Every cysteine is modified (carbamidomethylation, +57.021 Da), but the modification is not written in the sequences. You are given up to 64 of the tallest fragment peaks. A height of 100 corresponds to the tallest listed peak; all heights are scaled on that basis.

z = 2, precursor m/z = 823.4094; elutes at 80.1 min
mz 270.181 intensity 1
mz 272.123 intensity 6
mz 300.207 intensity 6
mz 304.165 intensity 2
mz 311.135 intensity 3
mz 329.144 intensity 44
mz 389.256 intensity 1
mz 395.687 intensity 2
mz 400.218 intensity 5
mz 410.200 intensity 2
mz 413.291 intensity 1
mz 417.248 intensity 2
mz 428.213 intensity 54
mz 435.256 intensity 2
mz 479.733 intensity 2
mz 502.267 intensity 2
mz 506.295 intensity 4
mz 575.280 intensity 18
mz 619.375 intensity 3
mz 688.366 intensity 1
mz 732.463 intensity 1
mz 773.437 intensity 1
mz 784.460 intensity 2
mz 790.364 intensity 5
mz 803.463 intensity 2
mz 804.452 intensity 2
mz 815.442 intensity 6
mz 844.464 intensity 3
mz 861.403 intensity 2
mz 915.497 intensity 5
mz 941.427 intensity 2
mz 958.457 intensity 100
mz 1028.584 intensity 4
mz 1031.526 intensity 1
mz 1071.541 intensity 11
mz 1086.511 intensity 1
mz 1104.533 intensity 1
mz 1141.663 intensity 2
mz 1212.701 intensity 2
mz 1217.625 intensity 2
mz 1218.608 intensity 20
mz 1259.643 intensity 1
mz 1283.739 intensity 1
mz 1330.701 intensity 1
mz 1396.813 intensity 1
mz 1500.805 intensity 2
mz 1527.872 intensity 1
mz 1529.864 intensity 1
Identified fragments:
* 790.364 = y7
* 395.687 = y7^2
* 861.403 = y8 +A
* 958.457 = y9 +P
* 479.733 = y9^2
* 1071.541 = y10 +I
* 1218.608 = y11 +F
* 272.123 = b2 +[Carbamyl]-DL
* 329.144 = b3 +G
* 428.213 = b4 +V
* 575.280 = b5 +F
* 688.366 = b6 +I
* 941.427 = y9-17
* 311.135 = b3-18
* 410.200 = b4-18
* 400.218 = a4
* 270.181 = int. LGV
* 304.165 = int. GVF
* 417.248 = int. LGVF
Call: [Carbamyl]-DLGVFIPAPMAQGMR, high, 99%
Modified residues: carbamylation on the N-terminus | Precursor error: -4.5 ppm | Bonds covered: 7 of 14 | Precursor neutral mass: 1644.804 Da | Residues whose order the peaks leave open: D1-L2, P9-R15

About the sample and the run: Sample organism: Homo sapiens. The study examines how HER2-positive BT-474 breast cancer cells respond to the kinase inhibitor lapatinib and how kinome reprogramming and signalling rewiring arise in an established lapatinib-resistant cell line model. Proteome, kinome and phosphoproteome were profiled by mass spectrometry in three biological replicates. Conditions of this sample: strain: BT-474; material: cultured breast cancer cells; extract: full proteome, hydrophilic strong anion exchange fractionation; fraction: 5. Cleavage enzyme: trypsin. Precursors were fragmented using HCD.